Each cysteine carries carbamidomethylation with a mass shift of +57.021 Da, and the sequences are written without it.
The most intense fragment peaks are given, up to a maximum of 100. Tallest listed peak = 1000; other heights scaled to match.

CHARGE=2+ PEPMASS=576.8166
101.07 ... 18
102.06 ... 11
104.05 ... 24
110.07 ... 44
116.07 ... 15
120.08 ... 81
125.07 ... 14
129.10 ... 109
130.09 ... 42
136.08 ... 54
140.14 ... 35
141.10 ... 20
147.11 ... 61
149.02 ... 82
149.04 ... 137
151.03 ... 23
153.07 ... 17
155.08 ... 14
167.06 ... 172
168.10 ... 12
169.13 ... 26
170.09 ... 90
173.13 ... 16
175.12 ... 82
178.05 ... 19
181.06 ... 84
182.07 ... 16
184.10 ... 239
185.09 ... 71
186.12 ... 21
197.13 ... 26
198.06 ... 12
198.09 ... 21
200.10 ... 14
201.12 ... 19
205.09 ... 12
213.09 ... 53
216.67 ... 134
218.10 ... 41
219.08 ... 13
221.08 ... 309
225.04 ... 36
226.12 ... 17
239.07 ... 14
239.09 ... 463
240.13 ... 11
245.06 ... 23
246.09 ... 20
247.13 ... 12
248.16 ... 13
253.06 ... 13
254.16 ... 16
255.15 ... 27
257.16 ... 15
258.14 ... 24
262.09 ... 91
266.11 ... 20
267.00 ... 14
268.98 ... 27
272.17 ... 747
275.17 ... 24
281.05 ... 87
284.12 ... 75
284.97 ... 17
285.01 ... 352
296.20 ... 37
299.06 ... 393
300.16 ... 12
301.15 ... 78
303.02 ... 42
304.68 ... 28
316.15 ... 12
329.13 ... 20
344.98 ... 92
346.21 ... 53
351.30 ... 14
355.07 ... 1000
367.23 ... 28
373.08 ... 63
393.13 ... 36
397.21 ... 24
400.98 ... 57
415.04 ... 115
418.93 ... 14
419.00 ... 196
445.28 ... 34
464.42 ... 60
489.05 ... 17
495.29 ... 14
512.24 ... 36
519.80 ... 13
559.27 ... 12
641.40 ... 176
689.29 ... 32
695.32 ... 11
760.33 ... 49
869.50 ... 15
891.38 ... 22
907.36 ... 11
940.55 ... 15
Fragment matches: [(147.11, "y1+"), (275.17, "y2+"), (346.21, "y3+"), (445.28, "y4+"), (641.40, "y6+"), (869.50, "y7+"), (940.55, "y8+"), (213.09, "b2+"), (284.12, "b3+"), (512.24, "b4+"), (129.10, "y1-H2O+"), (130.09, "y1-NH3+"), (257.16, "y2-H2O+"), (258.14, "y2-NH3+"), (266.11, "b3-H2O+"), (185.09, "a2+"), (101.07, "Imm-Q")]
Peptide candidates: {"DPAK[Succinyl]PVVAQK": 0.90}
Modifications: succinylation on K4 | Precursor mass error: +0.0 ppm | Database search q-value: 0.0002 | Residues whose order the peaks leave open: D1-P2, P5-V6

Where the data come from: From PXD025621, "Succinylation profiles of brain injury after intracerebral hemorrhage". The analysed material came from Mus musculus. Proteolytic enzyme: trypsin. Fragmentation: HCD; instrument: Q Exactive HF.